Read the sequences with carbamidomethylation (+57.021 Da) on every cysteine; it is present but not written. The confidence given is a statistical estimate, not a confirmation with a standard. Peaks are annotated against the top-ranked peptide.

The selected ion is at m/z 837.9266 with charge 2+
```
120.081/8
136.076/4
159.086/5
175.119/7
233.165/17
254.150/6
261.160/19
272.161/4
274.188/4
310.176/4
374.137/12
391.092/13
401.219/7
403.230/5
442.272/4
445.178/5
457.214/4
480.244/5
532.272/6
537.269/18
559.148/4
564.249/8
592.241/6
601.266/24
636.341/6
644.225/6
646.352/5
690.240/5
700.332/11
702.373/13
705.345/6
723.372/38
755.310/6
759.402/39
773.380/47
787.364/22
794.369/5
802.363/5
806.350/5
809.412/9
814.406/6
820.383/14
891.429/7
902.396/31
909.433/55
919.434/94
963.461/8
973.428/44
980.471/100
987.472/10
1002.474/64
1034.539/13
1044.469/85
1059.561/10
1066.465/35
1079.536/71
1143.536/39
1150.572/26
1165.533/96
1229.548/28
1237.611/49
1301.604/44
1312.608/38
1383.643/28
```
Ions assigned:
310.176 → y2 +YK
457.214 → y3 +M[Oxidation]
601.266 → y5 +GS
700.332 → y6 +V
787.364 → y7 +S
902.396 → y8 +D
973.428 → y9 +A
1044.469 → y10 +A
1143.536 → y11 +V
1301.604 → y13 +SA
261.160 → b2 +LF
480.244 → y4-CH4SO
537.269 → y5-CH4SO
723.372 → y7-CH4SO
909.433 → y9-CH4SO
980.471 → y10-CH4SO
1079.536 → y11-CH4SO
1150.572 → y12-CH4SO
1237.611 → y13-CH4SO
233.165 → a2
254.150 → int LSA-H2O
272.161 → int LSA
120.081 → immonium F
136.076 → immonium Y
Likeliest peptide: LFLSAVAADSVGSM[Oxidation]YK (secure, 99%)
PTMs: oxidation on M14
Molecular formula: C75H119N17O24S
Error: +3.1 ppm
Explained intensity: 51%
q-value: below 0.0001
Observed mass: 1673.839 Da
Residues whose order the peaks leave open: L1-F2, S4-A5, G12-S13, Y15-K16

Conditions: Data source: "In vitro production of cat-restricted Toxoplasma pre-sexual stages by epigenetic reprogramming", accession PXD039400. Species in the dataset: Homo sapiens and Toxoplasma gondii RH. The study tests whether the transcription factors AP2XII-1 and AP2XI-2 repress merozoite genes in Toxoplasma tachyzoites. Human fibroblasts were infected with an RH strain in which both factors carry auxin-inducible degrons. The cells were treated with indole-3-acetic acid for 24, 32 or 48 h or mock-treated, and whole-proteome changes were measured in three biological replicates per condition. Sample conditions: strain: RH AP2XII-1 mAID / AP2XI-2 mAID; material: infected human foreskin fibroblast cells; genotype: AP2XII-1 and AP2XI-2 conditional double knockdown (auxin-inducible degron); treatment: indole-3-acetic acid (AP2 depletion); time: 48 h; medium: DMEM with 10% fetal bovine serum. The digesting enzyme was trypsin. Tandem mass spectra were obtained on Q Exactive HF.